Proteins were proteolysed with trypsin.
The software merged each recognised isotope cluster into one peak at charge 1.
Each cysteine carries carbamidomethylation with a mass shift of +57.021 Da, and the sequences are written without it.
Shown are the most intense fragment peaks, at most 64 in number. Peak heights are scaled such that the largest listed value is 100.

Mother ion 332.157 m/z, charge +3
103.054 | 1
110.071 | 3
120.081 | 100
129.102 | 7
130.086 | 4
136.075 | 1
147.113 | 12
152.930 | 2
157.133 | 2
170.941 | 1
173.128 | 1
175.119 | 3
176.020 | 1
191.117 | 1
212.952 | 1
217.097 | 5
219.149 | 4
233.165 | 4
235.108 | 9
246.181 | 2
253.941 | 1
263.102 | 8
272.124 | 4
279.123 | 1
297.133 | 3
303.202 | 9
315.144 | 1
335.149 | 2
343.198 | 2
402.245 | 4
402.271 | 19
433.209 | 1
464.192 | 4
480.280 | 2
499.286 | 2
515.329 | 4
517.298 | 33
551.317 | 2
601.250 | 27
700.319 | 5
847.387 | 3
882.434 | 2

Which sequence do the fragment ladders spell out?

Neutral mass 993.449 Da (precursor m/z 332.157, 3+).

y-ion series, C-terminus onward, starting at 19.018 (water plus a proton):
y1 175.119: +156.101 = R
y2 335.149: +160.030 = C(+57.02)
y3 464.192: +129.043 = E
y4 601.250: +137.058 = H
y5 700.319: +99.069 = V
y6 847.387: +147.068 = F
Gap between the last y ion and the whole peptide (MH+): 147.07 = F

Peptide matched to the spectrum: FFVHECR, computed mass 993.449 Da.

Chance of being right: 0.99
Peaks accounted for:
Imm-F	120.081
y4+	601.250
y5+	700.319
y3+	464.192
y6+	847.387
Imm-H	110.071
y1+	175.119
y2+	335.149